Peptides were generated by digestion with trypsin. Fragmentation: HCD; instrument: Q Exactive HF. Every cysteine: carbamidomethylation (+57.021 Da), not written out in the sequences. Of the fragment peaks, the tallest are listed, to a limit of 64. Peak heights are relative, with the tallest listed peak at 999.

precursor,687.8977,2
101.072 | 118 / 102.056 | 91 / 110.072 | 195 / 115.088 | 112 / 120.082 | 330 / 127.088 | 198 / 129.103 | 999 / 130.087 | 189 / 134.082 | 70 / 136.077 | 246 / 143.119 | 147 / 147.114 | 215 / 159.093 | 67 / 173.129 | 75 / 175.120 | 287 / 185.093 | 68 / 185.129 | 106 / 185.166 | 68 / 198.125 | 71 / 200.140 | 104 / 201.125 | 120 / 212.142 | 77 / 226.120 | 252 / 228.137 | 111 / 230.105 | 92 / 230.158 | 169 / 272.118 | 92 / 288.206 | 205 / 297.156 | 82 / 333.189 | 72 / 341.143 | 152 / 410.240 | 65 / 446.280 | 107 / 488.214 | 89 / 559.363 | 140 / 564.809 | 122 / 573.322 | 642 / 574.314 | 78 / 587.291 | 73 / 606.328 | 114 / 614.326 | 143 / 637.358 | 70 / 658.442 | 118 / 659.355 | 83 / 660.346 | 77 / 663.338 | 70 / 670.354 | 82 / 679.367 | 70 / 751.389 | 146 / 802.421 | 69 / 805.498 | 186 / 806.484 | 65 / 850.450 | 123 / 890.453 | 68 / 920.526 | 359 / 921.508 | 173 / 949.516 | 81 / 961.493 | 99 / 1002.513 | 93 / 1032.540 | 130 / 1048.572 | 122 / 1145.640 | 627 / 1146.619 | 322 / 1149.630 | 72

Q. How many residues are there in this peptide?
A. Peptide length = 12 residues.

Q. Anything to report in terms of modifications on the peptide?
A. No modification to report.

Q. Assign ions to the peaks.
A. 175.120 y1, 333.189 y3, 446.280 y4, 559.363 y5, 805.498 y7, 920.526 y8, 1048.572 y9, 1145.640 y10, 573.322 y10^2, 564.809 y10-NH3^2, 212.142 b2-H2O, 488.214 internal PQDF, 101.072 Imm-Q, 120.082 Imm-F

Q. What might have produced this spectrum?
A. TKPQDFVILASR
Conf.: confident, 99%

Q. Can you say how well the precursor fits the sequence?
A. That is an error of +10.3 ppm, since the calculated m/z is 687.8906.

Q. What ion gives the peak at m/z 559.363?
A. Identity of m/z 559.363: y5 - the last 5 residues (ILASR), charge 1+.

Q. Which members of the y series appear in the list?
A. y1, y3, y4, y5, y7, y8, y9 and y10.